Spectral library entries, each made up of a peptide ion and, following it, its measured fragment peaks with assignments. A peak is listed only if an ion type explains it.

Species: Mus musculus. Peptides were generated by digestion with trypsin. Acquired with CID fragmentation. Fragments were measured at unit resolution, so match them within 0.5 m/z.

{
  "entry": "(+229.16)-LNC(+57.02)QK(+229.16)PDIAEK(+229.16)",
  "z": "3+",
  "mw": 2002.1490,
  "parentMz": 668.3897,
  "peakList": {"376.1": [15, "y1"], "505.1": [4, "y2"], "551.8": [20, "b5++"], "576.0": [4, "y3"], "629.8": [5, "y7++"], "657.8": [100, "b7++"], "662.4": [21, "precursor-H2O+++"], "689.2": [36, "y4"], "690.3": [5, "y4 isotope"], "714.3": [6, "b8++"], "745.2": [2, "b4"], "749.7": [3, "b9++"], "814.3": [6, "b10++"], "830.9": [11, "y10++"], "901.4": [14, "y6"]}
}
ID confidence: 99%

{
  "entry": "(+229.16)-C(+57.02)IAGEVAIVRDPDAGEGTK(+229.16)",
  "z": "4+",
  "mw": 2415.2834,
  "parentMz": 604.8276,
  "peakList": {"376.2": [17, "y1"], "465.8": [23, "b7++"], "516.2": [23, "y3-H2O"], "534.2": [12, "y3"], "571.7": [14, "b9++"], "596.0": [100, "y15+++"], "650.3": [6, "b10++"], "687.3": [8, "y11++"], "707.2": [14, "b11++"], "760.2": [13, "b5"], "813.7": [7, "b13++"], "849.0": [30, "b14++"], "877.7": [16, "b15++"], "942.1": [13, "b16++"]}
}
ID confidence: 99%

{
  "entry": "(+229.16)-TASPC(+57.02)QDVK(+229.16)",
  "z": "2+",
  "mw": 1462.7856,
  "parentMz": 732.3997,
  "peakList": {"303.2": [4, "a1"], "331.2": [13, "b1"], "376.2": [23, "y1"], "402.2": [18, "b2"], "461.2": [8, "a3"], "471.3": [9, "b3-H2O"], "475.2": [97, "y2"], "476.2": [8, "y2 isotope"], "488.2": [5, "y6++"], "489.2": [40, "b3"], "490.1": [6, "b3 isotope"], "590.1": [7, "y3"], "723.4": [66, "precursor-H2O++"], "874.2": [5, "b6"], "878.2": [4, "y5"], "971.4": [4, "b7-H2O"], "975.4": [57, "y6"], "989.3": [100, "b7"], "1062.2": [22, "y7"], "1088.3": [19, "b8"], "1133.3": [19, "y8"]}
}
ID confidence: 99%